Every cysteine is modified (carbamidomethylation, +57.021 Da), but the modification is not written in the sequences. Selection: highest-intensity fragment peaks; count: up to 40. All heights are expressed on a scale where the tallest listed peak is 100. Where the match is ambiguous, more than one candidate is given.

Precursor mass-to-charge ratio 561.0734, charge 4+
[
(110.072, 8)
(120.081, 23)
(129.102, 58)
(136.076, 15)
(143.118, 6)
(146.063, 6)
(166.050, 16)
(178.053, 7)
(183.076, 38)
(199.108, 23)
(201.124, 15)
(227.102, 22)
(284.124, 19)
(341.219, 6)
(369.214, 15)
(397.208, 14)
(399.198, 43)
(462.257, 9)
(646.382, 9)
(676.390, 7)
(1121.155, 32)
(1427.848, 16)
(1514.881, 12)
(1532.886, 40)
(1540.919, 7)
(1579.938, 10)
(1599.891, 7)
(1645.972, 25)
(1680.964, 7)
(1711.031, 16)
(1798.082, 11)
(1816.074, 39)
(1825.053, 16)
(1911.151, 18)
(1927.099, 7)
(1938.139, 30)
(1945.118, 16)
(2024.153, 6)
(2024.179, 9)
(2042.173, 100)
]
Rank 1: AQPEGLLGTDTLKKLTIKDLS, probability 0.90
Modified residues: none; Molecular formula: C99H173N25O33; Monoisotopic mass: 2240.2628 Da; Intensity explained: 52%; Bonds covered: 7 of 20; Protein: Hormone-sensitive lipase (Lipe, P54310); Order taken from the database: A1-Q2, G5-L6, G8-L15, T16-I17, K18-S21
Fragment assignments: y19 (2042.173), y14 (1532.886), y17 (1816.074), b2-NH3 (183.076), y15 (1645.972), internal PE-CO (199.108), internal PE (227.102), internal PEG (284.124), y18 (1945.118), y2-H2O (201.124), internal PEGL (397.208), y14-H2O (1514.881), y17-H2O (1798.082), y4 (462.257), y6 (676.390), y18-H2O (1927.099), y19-H2O (2024.153), internal GLLG (341.219)

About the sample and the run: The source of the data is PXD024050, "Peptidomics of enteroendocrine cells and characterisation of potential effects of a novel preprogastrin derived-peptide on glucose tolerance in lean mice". The sample was obtained from Mus musculus. The spectra come from peptides that were not subjected to protease digestion. Spectrometer: Q Exactive.